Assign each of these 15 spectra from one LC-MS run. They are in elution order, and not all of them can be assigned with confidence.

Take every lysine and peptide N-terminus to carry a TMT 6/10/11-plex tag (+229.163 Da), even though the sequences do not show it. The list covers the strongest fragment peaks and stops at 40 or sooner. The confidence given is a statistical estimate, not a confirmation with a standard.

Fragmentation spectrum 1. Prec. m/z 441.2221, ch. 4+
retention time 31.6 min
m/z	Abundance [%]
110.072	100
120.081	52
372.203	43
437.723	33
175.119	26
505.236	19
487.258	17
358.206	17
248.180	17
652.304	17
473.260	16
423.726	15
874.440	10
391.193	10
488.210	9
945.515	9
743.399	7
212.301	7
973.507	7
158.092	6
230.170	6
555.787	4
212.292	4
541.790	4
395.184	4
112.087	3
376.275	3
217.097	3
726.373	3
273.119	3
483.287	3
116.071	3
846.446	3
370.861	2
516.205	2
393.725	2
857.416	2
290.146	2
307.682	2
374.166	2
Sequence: RNNEMVHFNTDR
Confidence: secure
Calculated monoisotopic mass: 1760.8579 Da; Error: +0.8 ppm; Cleavages seen: 9 of 11; Source protein: Myotilin (MYOT, A0A9L0SLA5); Measured neutral mass: 1760.859 Da
Assignments:
110.072	Imm-H
112.087	Imm-R-NH3
120.081	Imm-F
158.092	y1-NH3
175.119	y1
230.170	whole tag
273.119	y2-NH3
290.146	y2
307.682	b3^2
370.861	b7^3
372.203	b4^2
374.166	y3-NH3
391.193	y3
395.184	y6^2
437.723	b5^2
483.287	b2-NH3
487.258	b6^2
488.210	y4-NH3
505.236	y4
555.787	b7^2
652.304	y5
726.373	b4-NH3
743.399	b4
846.446	a5
857.416	b5-NH3
874.440	b5
945.515	a6
973.507	b6

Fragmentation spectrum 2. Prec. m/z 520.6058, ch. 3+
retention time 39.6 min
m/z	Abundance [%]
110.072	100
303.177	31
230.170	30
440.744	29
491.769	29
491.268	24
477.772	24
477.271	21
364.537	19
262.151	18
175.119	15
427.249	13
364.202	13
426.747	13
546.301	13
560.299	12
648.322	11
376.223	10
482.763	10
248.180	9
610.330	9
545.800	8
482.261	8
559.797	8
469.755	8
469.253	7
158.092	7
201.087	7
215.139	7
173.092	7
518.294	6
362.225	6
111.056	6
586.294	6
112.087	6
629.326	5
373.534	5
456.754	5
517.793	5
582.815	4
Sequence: MTADGRLPADQR
Confidence: probable
Calculated monoisotopic mass: 1558.8089 Da; Error: -8.5 ppm; Cleavages seen: 4 of 11; Source protein: Mitochondrial 2-oxoglutarate/malate carrier protein (SLC25A11, A0A9L0RFG6); Measured neutral mass: 1558.796 Da
Assignments:
112.087	Imm-R-NH3
158.092	y1-NH3
175.119	y1
230.170	whole tag
303.177	y2
456.754	y8^2
586.294	y5
629.326	b10^2
648.322	b4

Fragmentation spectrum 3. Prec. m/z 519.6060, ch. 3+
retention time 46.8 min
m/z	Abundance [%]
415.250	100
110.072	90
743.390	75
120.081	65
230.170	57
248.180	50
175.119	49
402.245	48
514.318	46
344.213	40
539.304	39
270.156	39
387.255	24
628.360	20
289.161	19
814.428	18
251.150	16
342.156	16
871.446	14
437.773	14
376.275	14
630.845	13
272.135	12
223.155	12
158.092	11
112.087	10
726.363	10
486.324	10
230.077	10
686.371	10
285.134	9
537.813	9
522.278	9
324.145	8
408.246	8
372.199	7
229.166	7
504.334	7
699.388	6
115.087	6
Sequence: NAVNDAGFHLNR
Confidence: secure
Calculated monoisotopic mass: 1555.8058 Da; Error: -6.2 ppm; Cleavages seen: 11 of 11; Source protein: Calpain-3 (CAPN3, A0A5F5Q268); Measured neutral mass: 1555.796 Da
Assignments:
110.072	Imm-H
112.087	Imm-R-NH3
120.081	Imm-F
158.092	y1-NH3
175.119	y1
223.155	int HL-CO
230.077	int ND
230.170	whole tag
251.150	int HL
270.156	y4^2
272.135	y2-NH3
285.134	int FH
289.161	y2
342.156	int GFH
344.213	b1
372.199	y6^2
387.255	a2
402.245	y3
415.250	b2
486.324	a3
514.318	b3
522.278	y4-NH3
539.304	y4
628.360	b4
686.371	y5
726.363	b5-NH3
743.390	b5
814.428	b6
871.446	b7

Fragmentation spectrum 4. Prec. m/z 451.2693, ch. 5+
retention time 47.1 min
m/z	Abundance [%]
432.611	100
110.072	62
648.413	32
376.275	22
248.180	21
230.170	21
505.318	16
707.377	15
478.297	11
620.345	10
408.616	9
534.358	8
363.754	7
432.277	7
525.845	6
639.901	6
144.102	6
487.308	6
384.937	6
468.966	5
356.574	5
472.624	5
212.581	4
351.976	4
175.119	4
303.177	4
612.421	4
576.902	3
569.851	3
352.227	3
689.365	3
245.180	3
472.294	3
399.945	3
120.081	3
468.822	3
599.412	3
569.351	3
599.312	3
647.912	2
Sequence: RKPLNIDHLSDEK
Confidence: secure
Calculated monoisotopic mass: 2251.3257 Da; Error: -6.9 ppm; Cleavages seen: 7 of 12; Measured neutral mass: 2251.310 Da
Assignments:
110.072	Imm-H
230.170	whole tag
356.574	b5^3
363.754	b2-NH3^2
376.275	y1
432.611	b7^3
468.822	b4-NH3^2
478.297	b8^3
487.308	y2-H2O
505.318	y2
525.845	b5-NH3^2
534.358	b5^2
620.345	y3
639.901	b7-NH3^2
648.413	b7^2
689.365	y4-H2O
707.377	y4

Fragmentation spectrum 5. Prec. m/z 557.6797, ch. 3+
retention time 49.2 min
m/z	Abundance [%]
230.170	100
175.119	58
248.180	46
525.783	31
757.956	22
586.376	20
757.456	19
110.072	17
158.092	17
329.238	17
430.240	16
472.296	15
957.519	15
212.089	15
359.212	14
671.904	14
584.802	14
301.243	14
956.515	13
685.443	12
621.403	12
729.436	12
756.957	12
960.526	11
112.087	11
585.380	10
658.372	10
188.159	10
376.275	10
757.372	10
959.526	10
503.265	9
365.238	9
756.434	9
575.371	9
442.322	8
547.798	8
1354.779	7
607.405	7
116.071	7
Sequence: VLSGVAQKPASR
Confidence: secure
Calculated monoisotopic mass: 1670.0245 Da; Error: -4.3 ppm; Cleavages seen: 6 of 11; Source protein: Pyruvate dehydrogenase E1 component subunit alpha (PDHA1, F6WQM7); Measured neutral mass: 1670.017 Da
Assignments:
112.087	Imm-R-NH3
158.092	y1-NH3
175.119	y1
230.170	whole tag
301.243	a1
329.238	b1
430.240	y4
442.322	b2
586.376	b4
621.403	b8^2
671.904	y11^2
685.443	b5

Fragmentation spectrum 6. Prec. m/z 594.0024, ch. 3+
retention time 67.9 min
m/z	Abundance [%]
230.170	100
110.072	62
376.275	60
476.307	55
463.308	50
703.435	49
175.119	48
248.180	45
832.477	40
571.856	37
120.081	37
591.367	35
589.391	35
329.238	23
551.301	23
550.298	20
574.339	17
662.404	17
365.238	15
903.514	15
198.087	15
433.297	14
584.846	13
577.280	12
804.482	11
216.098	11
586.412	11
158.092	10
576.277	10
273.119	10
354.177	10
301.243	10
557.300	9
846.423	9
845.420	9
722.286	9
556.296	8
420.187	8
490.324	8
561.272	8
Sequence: VFLNEANTAQSK
Confidence: secure
Calculated monoisotopic mass: 1778.9932 Da; Error: -4.4 ppm; Cleavages seen: 10 of 11; Source protein: Anion exchange protein (SLC4A1, Q2Z1P9); Measured neutral mass: 1778.985 Da
Assignments:
120.081	Imm-F
198.087	int NT-H2O
216.098	int NT
230.170	whole tag
301.243	a1
329.238	b1
376.275	y1
463.308	y2
476.307	b2
574.339	y3-NH3
589.391	b3
591.367	y3
662.404	y4
703.435	b4
804.482	a5
832.477	b5
903.514	b6

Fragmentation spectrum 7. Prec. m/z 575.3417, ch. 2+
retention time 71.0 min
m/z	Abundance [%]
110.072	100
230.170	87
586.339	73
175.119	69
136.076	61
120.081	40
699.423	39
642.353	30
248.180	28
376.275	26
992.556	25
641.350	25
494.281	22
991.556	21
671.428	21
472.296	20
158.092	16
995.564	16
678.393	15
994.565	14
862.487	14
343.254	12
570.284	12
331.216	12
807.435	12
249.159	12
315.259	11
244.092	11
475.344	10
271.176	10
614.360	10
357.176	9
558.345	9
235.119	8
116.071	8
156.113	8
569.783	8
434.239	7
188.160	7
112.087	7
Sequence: IENIYLR
Confidence: secure
Calculated monoisotopic mass: 1148.6756 Da; Error: -5.9 ppm; Cleavages seen: 6 of 6; Measured neutral mass: 1148.669 Da
Assignments:
112.087	Imm-R-NH3
136.076	Imm-Y
158.092	y1-NH3
175.119	y1
230.170	whole tag
271.176	y2-NH3
315.259	a1
343.254	b1
357.176	int ENI
434.239	y3-NH3
472.296	b2
558.345	a3
586.339	b3
671.428	a4
678.393	y5
699.423	b4
807.435	y6
862.487	b5

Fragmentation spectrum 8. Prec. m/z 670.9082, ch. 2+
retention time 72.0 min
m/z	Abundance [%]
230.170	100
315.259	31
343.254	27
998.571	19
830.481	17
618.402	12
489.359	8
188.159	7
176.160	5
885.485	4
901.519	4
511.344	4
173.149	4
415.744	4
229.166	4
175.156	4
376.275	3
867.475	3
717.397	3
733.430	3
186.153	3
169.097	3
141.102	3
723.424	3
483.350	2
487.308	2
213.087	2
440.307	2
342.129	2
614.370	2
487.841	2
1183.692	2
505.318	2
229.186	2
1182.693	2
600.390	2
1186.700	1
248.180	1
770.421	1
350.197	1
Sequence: LPAPDEKI
Confidence: secure
Calculated monoisotopic mass: 1339.8117 Da; Error: -7.3 ppm; Cleavages seen: 6 of 7; Measured neutral mass: 1339.802 Da
Assignments:
141.102	int PA-CO
169.097	int PA
213.087	int PD
230.170	whole tag
315.259	a1
342.129	int PDE
343.254	b1
415.744	y5^2
440.307	b2
483.350	a3
487.308	int EK
489.359	y2
511.344	b3
600.390	y3-H2O
618.402	y3
723.424	b5
733.430	y4
830.481	y5
867.475	int PAPDEK
901.519	y6
998.571	y7

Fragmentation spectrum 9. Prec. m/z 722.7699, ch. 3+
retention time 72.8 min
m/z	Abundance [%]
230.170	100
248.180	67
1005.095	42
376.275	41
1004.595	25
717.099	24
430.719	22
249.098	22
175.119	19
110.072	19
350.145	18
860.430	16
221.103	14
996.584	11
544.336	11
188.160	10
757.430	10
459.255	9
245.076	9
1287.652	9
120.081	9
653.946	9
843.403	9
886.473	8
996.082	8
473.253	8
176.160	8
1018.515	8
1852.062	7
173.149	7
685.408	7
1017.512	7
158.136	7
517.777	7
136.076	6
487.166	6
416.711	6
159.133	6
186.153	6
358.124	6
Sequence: TEREDLIAYLKK
Confidence: uncertain
Measured neutral mass: 2165.288 Da
Assignments:
136.076	Imm-Y
230.170	whole tag
376.275	y1
430.719	b5^2
653.946	y7^2
717.099	precursor-NH3^3
843.403	b5-NH3
860.430	b5

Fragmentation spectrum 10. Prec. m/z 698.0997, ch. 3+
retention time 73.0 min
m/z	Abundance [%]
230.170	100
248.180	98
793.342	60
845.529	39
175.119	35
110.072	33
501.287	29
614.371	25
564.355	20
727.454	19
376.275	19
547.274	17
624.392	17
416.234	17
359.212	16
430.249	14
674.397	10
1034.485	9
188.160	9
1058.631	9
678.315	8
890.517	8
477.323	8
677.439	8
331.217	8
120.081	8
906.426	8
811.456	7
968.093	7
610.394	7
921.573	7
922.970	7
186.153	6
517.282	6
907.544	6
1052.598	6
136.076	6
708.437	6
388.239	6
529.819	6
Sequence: EAAILYKPAISTK
Confidence: secure
Calculated monoisotopic mass: 2091.2912 Da; Error: -6.7 ppm; Cleavages seen: 11 of 12; Source protein: Titin (TTN, A0A5F5PKC5); Measured neutral mass: 2091.277 Da
Assignments:
136.076	Imm-Y
230.170	whole tag
331.217	a1
359.212	b1
376.275	y1
430.249	b2
477.323	y2
501.287	b3
564.355	y3
614.371	b4
624.392	b7^2
677.439	y4
708.437	b9^2
727.454	b5
845.529	y6
890.517	b6

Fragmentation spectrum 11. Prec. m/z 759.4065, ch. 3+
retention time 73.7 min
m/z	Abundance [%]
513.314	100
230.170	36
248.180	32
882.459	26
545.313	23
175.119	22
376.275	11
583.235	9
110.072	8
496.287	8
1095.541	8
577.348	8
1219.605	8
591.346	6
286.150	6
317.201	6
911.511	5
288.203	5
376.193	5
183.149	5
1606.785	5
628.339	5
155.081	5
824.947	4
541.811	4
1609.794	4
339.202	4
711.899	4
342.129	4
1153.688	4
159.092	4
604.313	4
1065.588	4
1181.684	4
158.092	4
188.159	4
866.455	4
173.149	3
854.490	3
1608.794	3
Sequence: SLDLGRGPGVPSGPEDPLQR
Confidence: probable
Calculated monoisotopic mass: 2275.2123 Da; Error: -6.4 ppm; Cleavages seen: 8 of 19; Source protein: Anion exchange protein (SLC4A1, Q2Z1P9); Measured neutral mass: 2275.198 Da
Assignments:
155.081	int GP
158.092	y1-NH3
175.119	y1
230.170	whole tag
286.150	y2-NH3
317.201	b1
339.202	int PLQ
342.129	int PED
496.287	y4-NH3
513.314	y4
541.811	b9^2
545.313	b3
583.235	int PSGPED
591.346	b10^2
628.339	y5
711.899	b13^2
824.947	b15^2
854.490	b6-NH3
866.455	y17^2
882.459	b16^2
911.511	b7-NH3
1065.588	b9-NH3
1095.541	y10
1153.688	a10
1181.684	b10

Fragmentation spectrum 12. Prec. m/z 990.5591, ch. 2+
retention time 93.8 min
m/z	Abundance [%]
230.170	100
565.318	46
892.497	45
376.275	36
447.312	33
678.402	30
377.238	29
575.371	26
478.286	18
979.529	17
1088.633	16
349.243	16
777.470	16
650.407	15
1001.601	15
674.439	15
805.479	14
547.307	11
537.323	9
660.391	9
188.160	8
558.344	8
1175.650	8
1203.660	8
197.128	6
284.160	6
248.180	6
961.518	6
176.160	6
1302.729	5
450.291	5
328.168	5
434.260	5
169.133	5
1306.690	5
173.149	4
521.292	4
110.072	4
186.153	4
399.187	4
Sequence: FTSIVDSPVMVQAK
Confidence: secure
Calculated monoisotopic mass: 1979.1167 Da; Error: -6.6 ppm; Cleavages seen: 12 of 13; Source protein: Nebulin (NEB, F6U1P4); Measured neutral mass: 1979.104 Da
Assignments:
169.133	int PV-CO
197.128	int PV
230.170	whole tag
284.160	int SPV
328.168	int PVM
349.243	a1
376.275	y1
377.238	b1
399.187	int VDSP
447.312	y2
450.291	a2
478.286	b2
537.323	a3
547.307	b3-H2O
558.344	y3-NH3
565.318	b3
575.371	y3
650.407	a4
660.391	b4-H2O
674.439	y4
678.402	b4
777.470	b5
805.479	y5
892.497	b6
961.518	b7-H2O
979.529	b7
1001.601	y7
1088.633	y8
1175.650	b9
1203.660	y9
1302.729	y10
1306.690	b10

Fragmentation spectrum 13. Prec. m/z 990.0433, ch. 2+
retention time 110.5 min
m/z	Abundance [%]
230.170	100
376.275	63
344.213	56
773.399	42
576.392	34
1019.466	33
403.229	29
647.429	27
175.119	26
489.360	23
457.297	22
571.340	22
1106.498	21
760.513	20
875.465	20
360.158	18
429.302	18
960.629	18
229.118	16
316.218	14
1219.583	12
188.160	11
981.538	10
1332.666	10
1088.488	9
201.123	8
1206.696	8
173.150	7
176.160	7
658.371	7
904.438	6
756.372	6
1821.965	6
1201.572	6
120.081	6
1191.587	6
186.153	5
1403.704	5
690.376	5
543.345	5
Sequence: NLNSDMDSILASLK
Confidence: secure
Calculated monoisotopic mass: 1978.0811 Da; Error: -4.6 ppm; Cleavages seen: 13 of 13; Measured neutral mass: 1978.072 Da
Assignments:
201.123	int SI
230.170	whole tag
316.218	a1
344.213	b1
376.275	y1
429.302	a2
457.297	b2
489.360	y2
543.345	a3
571.340	b3
576.392	y3
647.429	y4
658.371	b4
756.372	b5-NH3
760.513	y5
773.399	b5
904.438	b6
960.629	y7
981.538	precursor-NH3^2
1019.466	b7
1088.488	b8-H2O
1106.498	b8
1191.587	a9
1201.572	b9-H2O
1206.696	y9
1219.583	b9
1332.666	b10
1403.704	b11

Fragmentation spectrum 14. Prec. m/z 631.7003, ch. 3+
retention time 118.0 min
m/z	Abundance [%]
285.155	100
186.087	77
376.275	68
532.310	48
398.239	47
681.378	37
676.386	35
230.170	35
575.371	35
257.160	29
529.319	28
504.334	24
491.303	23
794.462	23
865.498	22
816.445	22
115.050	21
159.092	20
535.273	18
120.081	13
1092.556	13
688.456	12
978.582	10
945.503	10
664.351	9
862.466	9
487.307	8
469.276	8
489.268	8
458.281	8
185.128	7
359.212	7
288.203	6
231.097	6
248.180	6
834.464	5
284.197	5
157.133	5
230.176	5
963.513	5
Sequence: EVAFWTELLAQK
Confidence: secure
Calculated monoisotopic mass: 1892.0813 Da; Error: -1.2 ppm; Cleavages seen: 11 of 11; Source protein: Carboxylic ester hydrolase (LOC100050685, A0A9L0SFT5); Measured neutral mass: 1892.079 Da
Assignments:
120.081	Imm-F
159.092	Imm-W
230.170	whole tag
359.212	b1
376.275	y1
458.281	b2
487.307	y2-NH3
504.334	y2
529.319	b3
575.371	y3
676.386	b4
688.456	y4
862.466	b5
945.503	b6-H2O
963.513	b6
1092.556	b7

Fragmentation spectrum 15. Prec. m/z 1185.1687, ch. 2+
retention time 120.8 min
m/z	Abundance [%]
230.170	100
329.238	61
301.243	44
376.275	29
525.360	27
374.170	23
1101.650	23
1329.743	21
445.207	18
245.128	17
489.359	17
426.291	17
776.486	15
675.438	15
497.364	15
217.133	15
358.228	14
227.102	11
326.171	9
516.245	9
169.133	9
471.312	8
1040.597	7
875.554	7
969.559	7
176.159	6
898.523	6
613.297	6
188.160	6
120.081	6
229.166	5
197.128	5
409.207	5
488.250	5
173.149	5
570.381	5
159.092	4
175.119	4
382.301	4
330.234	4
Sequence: VPVPFEAAPMPEVTWLK
Confidence: secure
Calculated monoisotopic mass: 2368.3271 Da; Error: -1.8 ppm; Cleavages seen: 12 of 16; Measured neutral mass: 2368.323 Da
Assignments:
120.081	Imm-F
159.092	Imm-W
169.133	int PV-CO
197.128	int PV
217.133	int PF-CO
227.102	int PE
230.170	whole tag
245.128	int PF
301.243	a1
326.171	int PEV
329.238	b1
374.170	int PFE
376.275	y1
426.291	b2
445.207	int PFEA
489.359	y2
497.364	a3
516.245	int EVTW
525.360	b3
613.297	int PEVTW
675.438	y3
776.486	y4
875.554	y5
898.523	b6
969.559	b7
1040.597	b8
1101.650	y7
1329.743	y9

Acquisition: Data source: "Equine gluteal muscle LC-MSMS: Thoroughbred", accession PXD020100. The sample originates from Equus caballus. Sample conditions: strain: Thoroughbred; material: gluteus medius muscle; mixed groups: 5 RER-susceptible and 5 control horses in one TMT11 multiplex. Digest: trypsin. The experiment used Q Exactive HF as its mass spectrometer.